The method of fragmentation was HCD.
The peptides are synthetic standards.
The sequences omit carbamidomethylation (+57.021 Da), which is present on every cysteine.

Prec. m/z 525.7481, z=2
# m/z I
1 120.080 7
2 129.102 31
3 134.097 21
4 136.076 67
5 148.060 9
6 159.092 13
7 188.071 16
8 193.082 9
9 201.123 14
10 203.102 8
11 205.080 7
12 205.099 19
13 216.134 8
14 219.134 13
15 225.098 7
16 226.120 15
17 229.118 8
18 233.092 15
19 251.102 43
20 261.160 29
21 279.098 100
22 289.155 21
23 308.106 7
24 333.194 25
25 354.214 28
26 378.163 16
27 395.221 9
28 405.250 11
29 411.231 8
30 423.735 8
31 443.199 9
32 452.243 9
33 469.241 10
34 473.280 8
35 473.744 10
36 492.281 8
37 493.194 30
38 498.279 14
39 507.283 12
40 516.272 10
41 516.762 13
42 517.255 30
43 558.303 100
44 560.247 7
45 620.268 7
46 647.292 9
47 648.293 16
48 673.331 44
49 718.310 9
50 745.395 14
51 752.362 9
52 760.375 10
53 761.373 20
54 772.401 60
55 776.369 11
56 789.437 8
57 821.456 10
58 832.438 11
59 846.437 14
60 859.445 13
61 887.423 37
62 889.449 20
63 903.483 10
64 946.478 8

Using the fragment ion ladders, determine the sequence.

Precursor (2+) at m/z 525.7481: neutral mass 1049.482 Da.

From a start of water plus a proton (19.018), the y ions read from the C-terminal end:
y1 205.099: +186.081 = W
y2 333.194: +128.095 = K
y4 558.303: +225.109 = perhaps P + Q (order unknown)
y5 673.331: +115.028 = D
y6 772.401: +99.070 = V
y7 887.423: +115.022 = D
From the last y ion up to MH+: 163.07 = Y

b series from the N-terminal end, starting value H+ (1.007):
b2 279.098: +278.091 = perhaps D + Y, or F + M, or M + M(+15.99) (order unknown)
b3 378.163: +99.065 = V
b4 493.194: +115.031 = D
b6 718.310: +225.116 = perhaps P + Q (order unknown)
From: last b ion; to: whole peptide (MH+ - H2O); difference: 314.17 = perhaps K + W (order unknown)

The steps fix YDVD(225.116 Da)KW, where a mass stands for residues that they leave open.

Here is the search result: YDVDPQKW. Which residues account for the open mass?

The gap of 225.116 is PQ, calculated 225.111.
Calculated mass 1049.482 Da; observed 1049.482 Da.

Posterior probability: 0.99
Fragment matches:
ion	m/z
y4	558.303
b2	279.098
imm. Y	136.076
y6	772.401
y5	673.331
a2	251.102
y7	887.423
b4	493.194
int PQK	354.214
y2	333.194
y1	205.099
b3	378.163
int PQ	226.120
imm. W	159.092
int DPQK	469.241
b6	718.310